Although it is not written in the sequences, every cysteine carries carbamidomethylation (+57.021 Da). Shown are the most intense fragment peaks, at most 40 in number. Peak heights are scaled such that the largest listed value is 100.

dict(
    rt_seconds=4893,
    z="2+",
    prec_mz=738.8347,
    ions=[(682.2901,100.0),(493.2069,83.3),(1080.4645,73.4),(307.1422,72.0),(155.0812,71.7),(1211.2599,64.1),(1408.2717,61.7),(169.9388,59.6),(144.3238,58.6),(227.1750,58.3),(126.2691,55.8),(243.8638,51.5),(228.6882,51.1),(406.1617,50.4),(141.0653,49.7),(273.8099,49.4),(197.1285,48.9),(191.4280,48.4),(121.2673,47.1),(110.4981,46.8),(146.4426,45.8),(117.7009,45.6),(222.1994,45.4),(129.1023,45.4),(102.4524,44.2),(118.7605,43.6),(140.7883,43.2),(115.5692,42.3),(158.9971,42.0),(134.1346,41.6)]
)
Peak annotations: y12++ (682.2901), y4 (493.2069), y9 (1080.4645), y2 (307.1422), y1-H2O (129.1023)
Matches:
1. LPGEGACLWDACK (0.90)
Molecular formula: C63H97N17O20S2
Mass error: +0.8 ppm
Intensity explained: 23%
Bond coverage: 4 of 12
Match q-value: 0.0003
Protein match: Phosphoribosylformylglycinamidine synthase (PFAS, A0A671VX58)
Residues the ladder does not order: P2-E4, G5-W9, D10-A11, C12-K13

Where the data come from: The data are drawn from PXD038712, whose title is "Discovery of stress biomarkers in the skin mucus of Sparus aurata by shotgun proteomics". Sample source (organism): Sparus aurata. Conditions of this sample: material: skin mucus; treatment: hypoxia. Digestion protease: trypsin. The experiment used Q Exactive as its mass spectrometer.